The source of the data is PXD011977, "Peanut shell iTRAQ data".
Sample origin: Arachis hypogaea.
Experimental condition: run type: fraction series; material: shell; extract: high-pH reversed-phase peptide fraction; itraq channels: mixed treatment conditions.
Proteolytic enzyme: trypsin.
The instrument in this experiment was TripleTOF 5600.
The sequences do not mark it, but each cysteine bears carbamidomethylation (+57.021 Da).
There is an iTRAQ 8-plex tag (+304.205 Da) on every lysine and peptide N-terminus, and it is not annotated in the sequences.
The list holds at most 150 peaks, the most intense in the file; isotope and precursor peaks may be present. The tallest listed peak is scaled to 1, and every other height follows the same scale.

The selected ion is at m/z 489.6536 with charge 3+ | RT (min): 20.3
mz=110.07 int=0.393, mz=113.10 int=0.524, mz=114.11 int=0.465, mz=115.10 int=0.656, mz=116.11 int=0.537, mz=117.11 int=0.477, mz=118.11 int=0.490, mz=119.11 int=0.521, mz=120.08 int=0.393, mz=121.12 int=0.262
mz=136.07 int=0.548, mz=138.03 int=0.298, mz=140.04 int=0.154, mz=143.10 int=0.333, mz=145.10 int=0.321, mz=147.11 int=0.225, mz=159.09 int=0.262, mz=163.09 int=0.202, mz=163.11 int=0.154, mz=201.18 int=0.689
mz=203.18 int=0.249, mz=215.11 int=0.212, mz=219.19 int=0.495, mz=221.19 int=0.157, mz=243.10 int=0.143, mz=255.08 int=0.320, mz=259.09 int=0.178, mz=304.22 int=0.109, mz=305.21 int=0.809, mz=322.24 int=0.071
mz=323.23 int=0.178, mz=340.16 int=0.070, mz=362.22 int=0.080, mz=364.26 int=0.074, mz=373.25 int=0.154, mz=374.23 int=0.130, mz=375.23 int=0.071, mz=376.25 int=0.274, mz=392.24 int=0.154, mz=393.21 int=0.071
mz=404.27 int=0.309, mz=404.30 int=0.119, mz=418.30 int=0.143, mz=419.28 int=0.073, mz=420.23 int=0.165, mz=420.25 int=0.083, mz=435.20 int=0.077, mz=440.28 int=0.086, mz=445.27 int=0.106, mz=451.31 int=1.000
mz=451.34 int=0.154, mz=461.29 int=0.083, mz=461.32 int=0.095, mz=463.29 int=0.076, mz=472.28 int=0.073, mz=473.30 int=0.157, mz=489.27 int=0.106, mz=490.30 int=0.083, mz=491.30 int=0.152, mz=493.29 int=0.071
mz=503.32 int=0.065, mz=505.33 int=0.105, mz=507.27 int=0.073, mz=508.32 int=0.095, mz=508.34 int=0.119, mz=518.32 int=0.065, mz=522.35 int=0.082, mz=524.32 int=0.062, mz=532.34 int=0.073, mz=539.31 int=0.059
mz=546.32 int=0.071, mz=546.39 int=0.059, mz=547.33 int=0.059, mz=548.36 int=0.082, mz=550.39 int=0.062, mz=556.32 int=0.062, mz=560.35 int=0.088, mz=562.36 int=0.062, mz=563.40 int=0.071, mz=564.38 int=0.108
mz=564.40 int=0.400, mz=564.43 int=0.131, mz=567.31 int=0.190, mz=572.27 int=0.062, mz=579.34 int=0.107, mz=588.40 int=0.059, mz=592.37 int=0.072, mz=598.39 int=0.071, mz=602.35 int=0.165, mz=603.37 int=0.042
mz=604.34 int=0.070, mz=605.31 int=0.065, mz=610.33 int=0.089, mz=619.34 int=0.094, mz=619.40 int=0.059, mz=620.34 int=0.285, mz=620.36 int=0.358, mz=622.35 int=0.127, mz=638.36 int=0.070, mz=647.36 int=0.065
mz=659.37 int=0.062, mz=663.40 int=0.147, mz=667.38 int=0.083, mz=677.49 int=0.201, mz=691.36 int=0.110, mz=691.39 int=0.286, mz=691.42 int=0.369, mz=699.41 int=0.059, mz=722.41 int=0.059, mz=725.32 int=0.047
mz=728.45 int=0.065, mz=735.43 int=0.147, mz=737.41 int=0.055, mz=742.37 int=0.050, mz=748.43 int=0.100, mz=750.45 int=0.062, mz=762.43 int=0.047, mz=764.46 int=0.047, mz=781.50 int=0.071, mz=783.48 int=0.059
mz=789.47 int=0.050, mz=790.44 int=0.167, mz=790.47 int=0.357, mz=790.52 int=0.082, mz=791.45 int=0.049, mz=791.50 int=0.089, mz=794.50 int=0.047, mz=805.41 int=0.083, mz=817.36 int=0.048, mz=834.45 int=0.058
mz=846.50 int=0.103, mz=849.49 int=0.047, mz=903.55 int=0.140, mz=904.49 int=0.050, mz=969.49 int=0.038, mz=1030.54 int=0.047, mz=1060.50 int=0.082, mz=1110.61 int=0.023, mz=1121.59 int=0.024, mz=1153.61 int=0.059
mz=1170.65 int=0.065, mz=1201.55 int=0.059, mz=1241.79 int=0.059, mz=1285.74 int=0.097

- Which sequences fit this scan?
  VSEAVILK - 98%

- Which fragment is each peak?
  113.10	reporter ion
114.11	reporter ion
115.10	reporter ion
116.11	reporter ion
117.11	reporter ion
118.11	reporter ion
119.11	reporter ion
121.12	reporter ion
404.27	b1
451.31	y1
473.30	b2-H2O
532.34	y7 2+
564.40	y2
592.37	a3
602.35	b3-H2O
620.36	b3
663.40	a4
677.49	y3
691.39	b4
790.47	b5
903.55	b6

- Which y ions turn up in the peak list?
  y1, y2, y3 and y7.

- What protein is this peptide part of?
  ACT domain-containing protein (Ahy_B03g068763, A0A445AAT5), residues 341 to 348 (other genes whose proteins hold it: 1).

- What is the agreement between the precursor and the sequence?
  The mass error is +4.1 ppm, as the calculated m/z is 489.6516.

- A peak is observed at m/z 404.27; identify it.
  mz=404.27; ion=b1; description=the first residue (V), charge 1+